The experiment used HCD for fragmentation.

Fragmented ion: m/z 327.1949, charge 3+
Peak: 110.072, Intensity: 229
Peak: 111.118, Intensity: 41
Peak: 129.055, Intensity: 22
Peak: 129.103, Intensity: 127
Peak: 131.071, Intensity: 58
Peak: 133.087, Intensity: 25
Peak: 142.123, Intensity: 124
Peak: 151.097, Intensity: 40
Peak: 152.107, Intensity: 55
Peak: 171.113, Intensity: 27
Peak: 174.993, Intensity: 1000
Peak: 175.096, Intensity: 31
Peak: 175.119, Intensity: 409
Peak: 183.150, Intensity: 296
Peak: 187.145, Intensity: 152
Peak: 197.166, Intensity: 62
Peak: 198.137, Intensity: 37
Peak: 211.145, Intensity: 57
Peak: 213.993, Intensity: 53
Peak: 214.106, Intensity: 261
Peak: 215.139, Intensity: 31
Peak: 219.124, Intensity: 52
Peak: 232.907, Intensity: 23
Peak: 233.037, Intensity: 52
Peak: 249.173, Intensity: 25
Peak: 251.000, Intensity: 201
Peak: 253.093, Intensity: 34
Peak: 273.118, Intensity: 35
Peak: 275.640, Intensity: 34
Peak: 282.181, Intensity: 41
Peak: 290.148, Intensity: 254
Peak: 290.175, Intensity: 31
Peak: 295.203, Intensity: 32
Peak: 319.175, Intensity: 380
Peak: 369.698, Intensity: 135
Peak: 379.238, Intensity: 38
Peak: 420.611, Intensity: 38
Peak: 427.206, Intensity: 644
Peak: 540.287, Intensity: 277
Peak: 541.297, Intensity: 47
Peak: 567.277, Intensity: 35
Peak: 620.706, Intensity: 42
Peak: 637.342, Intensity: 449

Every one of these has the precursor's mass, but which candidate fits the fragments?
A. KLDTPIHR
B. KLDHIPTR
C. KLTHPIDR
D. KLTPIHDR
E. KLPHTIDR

Select D (KLTPIHDR). Compare the matched b and y ions: 2 for A, 2 for B, 5 for C, 8 for D and 3 for E.

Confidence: near certain, 99%
Annotated peaks: [(427.206, "y3"), (637.342, "y5"), (175.119, "y1"), (319.175, "y5^2+"), (183.150, "int PI-CO"), (540.287, "y4"), (214.106, "y3^2+"), (290.148, "y2"), (110.072, "H immonium"), (187.145, "int LT-CO"), (369.698, "y6^2+"), (211.145, "int PI"), (273.118, "y2-NH3"), (253.093, "int HD"), (215.139, "int LT")]